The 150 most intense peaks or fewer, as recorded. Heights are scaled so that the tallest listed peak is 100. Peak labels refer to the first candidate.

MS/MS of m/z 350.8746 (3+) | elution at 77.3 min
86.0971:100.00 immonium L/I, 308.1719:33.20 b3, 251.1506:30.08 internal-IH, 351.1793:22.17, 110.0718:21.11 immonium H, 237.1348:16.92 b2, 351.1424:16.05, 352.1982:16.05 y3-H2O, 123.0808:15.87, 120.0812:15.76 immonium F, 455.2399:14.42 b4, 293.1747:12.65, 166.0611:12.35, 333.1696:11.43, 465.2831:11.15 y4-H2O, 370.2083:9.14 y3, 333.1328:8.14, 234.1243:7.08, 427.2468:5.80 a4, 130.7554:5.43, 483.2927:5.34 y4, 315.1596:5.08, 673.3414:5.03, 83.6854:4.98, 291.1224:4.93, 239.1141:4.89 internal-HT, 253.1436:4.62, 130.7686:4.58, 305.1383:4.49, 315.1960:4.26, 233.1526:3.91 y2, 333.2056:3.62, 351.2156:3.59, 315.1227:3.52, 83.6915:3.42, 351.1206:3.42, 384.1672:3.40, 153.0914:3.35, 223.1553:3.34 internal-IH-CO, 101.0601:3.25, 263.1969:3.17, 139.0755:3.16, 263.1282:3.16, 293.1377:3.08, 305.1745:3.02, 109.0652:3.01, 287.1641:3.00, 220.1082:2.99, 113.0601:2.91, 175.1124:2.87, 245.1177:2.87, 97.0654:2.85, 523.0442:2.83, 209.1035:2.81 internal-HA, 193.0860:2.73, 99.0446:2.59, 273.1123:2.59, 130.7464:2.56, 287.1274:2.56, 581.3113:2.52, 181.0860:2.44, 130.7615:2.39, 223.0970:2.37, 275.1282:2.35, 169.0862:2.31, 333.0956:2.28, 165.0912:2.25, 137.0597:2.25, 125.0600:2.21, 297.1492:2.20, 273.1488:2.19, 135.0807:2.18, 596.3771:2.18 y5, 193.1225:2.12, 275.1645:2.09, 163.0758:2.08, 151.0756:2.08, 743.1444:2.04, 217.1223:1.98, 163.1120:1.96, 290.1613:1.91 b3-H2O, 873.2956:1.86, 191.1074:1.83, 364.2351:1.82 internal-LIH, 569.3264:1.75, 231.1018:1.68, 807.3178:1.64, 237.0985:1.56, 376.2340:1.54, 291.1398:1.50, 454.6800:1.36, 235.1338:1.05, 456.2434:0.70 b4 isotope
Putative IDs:
1. VHAFLIHTL, probability 99%
PTMs: none
Chemical formula: C51H79N13O11
Calculated mass: 1049.6022 Da
Error: -0.2 ppm
Bond coverage: 6 of 8
Protein: AP-5 complex subunit sigma-1 (AP5S1, Q9NUS5)
Location: 2-10
Observed mass: 1049.602 Da
Order taken from the database: V1-H2, T8-L9

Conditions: This sample is of Homo sapiens origin. Experimental condition: material: leukemic blasts; clinical group: acute myeloid leukemia; extract: MHC class I peptides. These are peptides measured without any protease digest. The measurements were made on Q Exactive HF.